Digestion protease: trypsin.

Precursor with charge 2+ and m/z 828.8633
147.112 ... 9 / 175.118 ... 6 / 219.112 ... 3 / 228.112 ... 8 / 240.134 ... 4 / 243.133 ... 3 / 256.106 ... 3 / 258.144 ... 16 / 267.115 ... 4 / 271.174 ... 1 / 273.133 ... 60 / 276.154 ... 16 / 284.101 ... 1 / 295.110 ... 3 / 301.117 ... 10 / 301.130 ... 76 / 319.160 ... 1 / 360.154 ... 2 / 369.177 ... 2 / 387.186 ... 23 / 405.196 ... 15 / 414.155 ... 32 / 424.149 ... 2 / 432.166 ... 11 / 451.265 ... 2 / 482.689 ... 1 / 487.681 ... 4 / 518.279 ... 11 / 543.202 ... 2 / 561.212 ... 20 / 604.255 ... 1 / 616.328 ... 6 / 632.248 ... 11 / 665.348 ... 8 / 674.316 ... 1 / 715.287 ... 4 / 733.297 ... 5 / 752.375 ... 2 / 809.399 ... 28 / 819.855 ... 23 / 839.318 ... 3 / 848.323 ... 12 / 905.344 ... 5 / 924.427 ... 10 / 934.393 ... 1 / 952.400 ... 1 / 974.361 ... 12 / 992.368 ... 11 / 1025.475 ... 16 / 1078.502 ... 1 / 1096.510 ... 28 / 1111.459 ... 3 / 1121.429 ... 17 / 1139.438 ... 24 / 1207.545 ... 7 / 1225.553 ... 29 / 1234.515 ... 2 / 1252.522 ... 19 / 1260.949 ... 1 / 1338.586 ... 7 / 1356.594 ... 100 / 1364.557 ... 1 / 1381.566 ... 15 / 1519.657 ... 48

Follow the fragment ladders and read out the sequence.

Precursor record: m/z 828.8633 | charge 2+ | neutral mass 1655.712 Da.

The y ladder begins at 19.018 (water plus a proton) and is read from the C-terminus:
y1 147.112: +128.094 = K
y2 276.154: +129.042 = E
y3 405.196: +129.042 = E
y4 518.279: +113.083 = L/I
y5 665.348: +147.069 = F
y6 752.375: +87.027 = S
y7 809.399: +57.024 = G
y8 924.427: +115.028 = D
y9 1025.475: +101.048 = T
y10 1096.510: +71.035 = A
y11 1225.553: +129.043 = E
y12 1356.594: +131.041 = M
y13 1519.657: +163.063 = Y
From the end of the y ladder to the whole peptide (MH+): 137.06 = H

b series | from N-terminus | start H+ (1.007):
b2 301.130: +300.123 = possibly H + Y, or N + W
b3 432.166: +131.036 = M
b4 561.212: +129.046 = E
b5 632.248: +71.036 = A
b6 733.297: +101.049 = T
b7 848.323: +115.026 = D
b8 905.344: +57.021 = G
b9 992.368: +87.024 = S
b10 1139.438: +147.070 = F
b11 1252.522: +113.084 = L/I
b12 1381.566: +129.044 = E
From the last b ion up to MH+ less water: 257.14 = possibly E + K, or R + T

The match is the peptide HYMEATDGSFIEEK. Its calculated mass is 1655.714 Da. The masses do not tell L from I, so that choice is not read from the ladders.

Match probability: 0.99
Fragment ions:
147.11 y1
243.13 int. IE
258.14 y2-H2O
267.12 int. YM-CO
273.13 a2
276.15 y2
295.11 int. YM
301.13 b2
387.19 y3-H2O
405.20 y3
414.16 b3-H2O
424.15 int. YME
432.17 b3
487.68 b9-H2O++
518.28 y4
543.20 b4-H2O
561.21 b4
604.26 a5
632.25 b5
665.35 y5
715.29 b6-H2O
733.30 b6
752.38 y6
809.40 y7
819.86 p-H2O++
848.32 b7
905.34 b8
924.43 y8
974.36 b9-H2O
992.37 b9
1025.48 y9
1078.50 y10-H2O
1096.51 y10
1121.43 b10-H2O
1139.44 b10
1207.55 y11-H2O
1225.55 y11
1234.52 b11-H2O
1252.52 b11
1338.59 y12-H2O
1356.59 y12
1381.57 b12
1519.66 y13